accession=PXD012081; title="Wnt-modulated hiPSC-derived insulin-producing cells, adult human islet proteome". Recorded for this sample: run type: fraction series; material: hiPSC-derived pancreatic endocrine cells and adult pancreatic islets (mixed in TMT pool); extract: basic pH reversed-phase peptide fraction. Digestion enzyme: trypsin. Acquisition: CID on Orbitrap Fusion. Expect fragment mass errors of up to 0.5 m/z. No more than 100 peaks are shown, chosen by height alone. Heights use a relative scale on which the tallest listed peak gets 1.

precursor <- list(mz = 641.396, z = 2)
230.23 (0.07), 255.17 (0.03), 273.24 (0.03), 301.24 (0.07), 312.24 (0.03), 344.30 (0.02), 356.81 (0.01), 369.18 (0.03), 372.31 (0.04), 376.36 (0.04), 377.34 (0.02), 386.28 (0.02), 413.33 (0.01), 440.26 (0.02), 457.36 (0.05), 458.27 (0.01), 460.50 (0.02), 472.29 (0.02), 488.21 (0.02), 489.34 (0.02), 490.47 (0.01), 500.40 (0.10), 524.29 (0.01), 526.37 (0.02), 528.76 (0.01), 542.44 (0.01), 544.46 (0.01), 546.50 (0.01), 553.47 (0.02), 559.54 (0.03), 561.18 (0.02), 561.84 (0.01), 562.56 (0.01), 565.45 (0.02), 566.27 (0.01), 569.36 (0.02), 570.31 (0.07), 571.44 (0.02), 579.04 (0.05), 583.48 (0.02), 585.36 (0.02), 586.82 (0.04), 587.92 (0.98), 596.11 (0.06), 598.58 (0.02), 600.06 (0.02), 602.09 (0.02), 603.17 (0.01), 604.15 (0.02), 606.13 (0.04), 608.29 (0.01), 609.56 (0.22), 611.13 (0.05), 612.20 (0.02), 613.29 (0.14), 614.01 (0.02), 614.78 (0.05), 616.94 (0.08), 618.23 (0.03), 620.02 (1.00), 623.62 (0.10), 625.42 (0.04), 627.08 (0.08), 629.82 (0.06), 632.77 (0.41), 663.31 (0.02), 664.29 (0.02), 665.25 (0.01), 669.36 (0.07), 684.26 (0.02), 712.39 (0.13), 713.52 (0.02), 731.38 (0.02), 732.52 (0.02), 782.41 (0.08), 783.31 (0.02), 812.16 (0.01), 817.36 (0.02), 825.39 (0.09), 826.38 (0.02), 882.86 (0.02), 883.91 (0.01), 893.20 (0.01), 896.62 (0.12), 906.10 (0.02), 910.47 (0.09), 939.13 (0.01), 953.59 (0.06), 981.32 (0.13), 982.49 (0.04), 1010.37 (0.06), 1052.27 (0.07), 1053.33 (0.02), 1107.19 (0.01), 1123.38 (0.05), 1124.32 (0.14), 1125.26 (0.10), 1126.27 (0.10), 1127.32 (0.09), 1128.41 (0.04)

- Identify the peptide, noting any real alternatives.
  * (tmt)-AAQLVLAGGPR (99%)

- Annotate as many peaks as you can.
  386.28: y4
570.31: y6
669.36: y7
782.41: y8
910.47: y9
981.32: y10
301.24: b1
372.31: b2
500.40: b3
613.29: b4
712.39: b5
825.39: b6
896.62: b7
953.59: b8
255.17: y2-NH3
369.18: y4-NH3
273.24: a1
344.30: a2
585.36: a4
632.77: precursor-H2O++
571.44: y6 isotope
713.52: b5 isotope
783.31: y8 isotope
826.38: b6 isotope
982.49: y10 isotope

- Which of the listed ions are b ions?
  b1, b2, b3, b4, b5, b6, b7 and b8.